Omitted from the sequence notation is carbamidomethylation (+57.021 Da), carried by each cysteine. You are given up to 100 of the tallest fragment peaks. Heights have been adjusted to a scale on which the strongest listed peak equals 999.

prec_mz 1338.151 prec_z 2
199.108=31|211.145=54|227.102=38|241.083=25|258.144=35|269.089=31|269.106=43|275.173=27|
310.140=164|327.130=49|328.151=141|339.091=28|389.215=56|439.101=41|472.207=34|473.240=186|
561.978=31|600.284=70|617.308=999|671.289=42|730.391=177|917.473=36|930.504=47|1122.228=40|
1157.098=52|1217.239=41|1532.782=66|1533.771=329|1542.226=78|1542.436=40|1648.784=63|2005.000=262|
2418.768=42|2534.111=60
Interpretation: VDEPTEPLFDPNDLYSLLPMNQK
Confidence: 90%
Lower-ranked matches: none
Modified residues: none; Chemical formula: C120H183N27O40S; Monoisotopic mass: 2674.2836 Da; Explained intensity: 71%; Measured neutral mass: 2674.287 Da; Order not fixed by the main ion series: V1-E6, P7-D10, P11-Y15, S16-L17, P19-M20, Q22-K23
Assignments: internal PT at 199.11 | internal PL at 211.15 | internal EP at 227.10 | y2-NH3 at 258.14 | y2 at 275.17 | internal EPT-H2O at 310.14 | internal DPN at 327.13 | internal EPT at 328.15 | y3 at 389.22 | internal PLFD at 473.24 | y5-NH3 at 600.28 | y5 at 617.31 | b6 at 671.29 | y6 at 730.39 | y8 at 930.50 | y13 at 1532.78 | y17 at 2005.00

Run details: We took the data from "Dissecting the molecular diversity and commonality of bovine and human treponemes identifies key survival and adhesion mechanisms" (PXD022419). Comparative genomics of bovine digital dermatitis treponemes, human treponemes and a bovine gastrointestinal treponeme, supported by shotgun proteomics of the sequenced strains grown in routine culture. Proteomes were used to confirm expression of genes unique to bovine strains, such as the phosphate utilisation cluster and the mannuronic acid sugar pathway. The sample: organism: Treponema phagedenis; material: cell pellet. Protease used: trypsin. The experiment used Q Exactive as its mass spectrometer.